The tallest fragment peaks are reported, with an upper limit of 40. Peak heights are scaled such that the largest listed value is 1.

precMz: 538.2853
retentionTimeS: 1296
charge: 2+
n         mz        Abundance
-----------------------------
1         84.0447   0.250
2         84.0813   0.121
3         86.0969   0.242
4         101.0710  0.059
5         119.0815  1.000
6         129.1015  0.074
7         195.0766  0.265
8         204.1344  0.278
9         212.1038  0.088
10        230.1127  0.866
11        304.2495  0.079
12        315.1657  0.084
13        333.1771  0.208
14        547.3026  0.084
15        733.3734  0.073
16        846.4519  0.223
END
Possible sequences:
1) TQLADTLE[Carbamidomethyl]K | 55%
2) TQLADTLEK[Carbamidomethyl] | 20%
Measured neutral mass: 1074.556 Da
Interpreted peaks under the best match: 333.18 y2; 547.30 y4; 733.37 y6; 846.45 y7; 230.11 b2; 129.10 y1-H2O; 315.17 y2-H2O; 212.10 b2-H2O; 84.04 Q-NH3 immonium; 84.08 K-NH3 immonium; 86.10 L/I immonium; 101.07 Q immonium

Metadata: Sample details: organism: Hemiscolopendra marginata; material: whole venom; extract: tryptic digest with spiked E. coli protein standards. The protein sample was treated with trypsin for digestion. Acquired on Q Exactive HF.